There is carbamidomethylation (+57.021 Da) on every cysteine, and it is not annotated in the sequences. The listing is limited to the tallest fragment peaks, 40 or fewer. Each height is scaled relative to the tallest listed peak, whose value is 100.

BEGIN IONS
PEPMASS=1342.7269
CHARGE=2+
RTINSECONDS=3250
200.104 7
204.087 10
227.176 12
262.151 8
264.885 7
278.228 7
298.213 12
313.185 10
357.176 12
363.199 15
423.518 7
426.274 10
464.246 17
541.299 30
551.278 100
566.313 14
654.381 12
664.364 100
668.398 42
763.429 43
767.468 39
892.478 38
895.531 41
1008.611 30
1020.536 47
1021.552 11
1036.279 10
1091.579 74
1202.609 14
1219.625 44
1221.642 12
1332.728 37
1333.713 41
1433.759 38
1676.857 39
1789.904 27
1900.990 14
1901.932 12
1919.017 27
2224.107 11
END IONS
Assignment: LLLAQEVQLDQTLQAQEVLSTTSR
Chance of being right: 98%
PTMs: none | Theoretical neutral mass: 2683.4392 Da | Error: +0.0 ppm | Intensity explained: 82% | Backbone bonds with an ion: 17 of 23 | Source protein: Scavenger receptor class A member 3 (SCARA3, Q6AZY7) | Observed mass: 2683.439 Da
Annotated peaks:
- 262.151: y(2) +SR
- 363.199: y(3) +T
- 464.246: y(4) +T
- 551.278: y(5) +S
- 664.364: y(6) +L
- 763.429: y(7) +V
- 892.478: y(8) +E
- 1020.536: y(9) +Q
- 1091.579: y(10) +A
- 1219.625: y(11) +Q
- 1332.728: y(12) +L
- 1433.759: y(13) +T
- 1676.857: y(15) +DQ
- 227.176: b(2) +LL
- 668.398: b(6)
- 767.468: b(7) +V
- 895.531: b(8) +Q
- 1008.611: b(9) +L
- 1202.609: y(11)-NH3
- 1900.990: y(17)-NH3
- 1333.713: parent-H2O++
- 200.104: internal-AQ
- 298.213: internal-LLA
- 313.185: internal-LAQ
- 357.176: internal-QEV
- 426.274: internal-LLAQ

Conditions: The biological source of the sample is Homo sapiens. Protease for the digest: trypsin. Frag. method: HCD.